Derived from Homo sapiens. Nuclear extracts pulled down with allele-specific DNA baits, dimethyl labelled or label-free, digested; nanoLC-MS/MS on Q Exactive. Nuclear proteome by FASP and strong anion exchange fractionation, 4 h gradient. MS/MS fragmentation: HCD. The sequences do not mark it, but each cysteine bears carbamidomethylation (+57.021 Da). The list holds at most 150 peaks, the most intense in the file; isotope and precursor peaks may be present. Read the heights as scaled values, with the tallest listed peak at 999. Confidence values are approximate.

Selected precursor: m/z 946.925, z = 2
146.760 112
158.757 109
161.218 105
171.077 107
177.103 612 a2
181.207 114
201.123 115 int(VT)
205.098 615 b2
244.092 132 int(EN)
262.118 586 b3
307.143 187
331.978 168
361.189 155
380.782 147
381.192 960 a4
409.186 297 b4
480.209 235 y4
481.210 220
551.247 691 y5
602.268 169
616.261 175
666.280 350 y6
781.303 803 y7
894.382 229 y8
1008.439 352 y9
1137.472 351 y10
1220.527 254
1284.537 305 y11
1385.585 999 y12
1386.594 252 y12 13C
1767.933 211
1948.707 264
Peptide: GFGFVTFENIDDAKDAM(ox) - 0.99
Chemical formula: C84H121N19O29S; Monoisotopic mass: 1891.8298 Da; Intensity explained: 76%; Protein: Cold-inducible RNA-binding protein (CIRBP, Q14011); Taxon: Homo sapiens; Measured neutral mass: 1891.835 Da; Order not fixed by the main ion series: G1-F2, K14-M17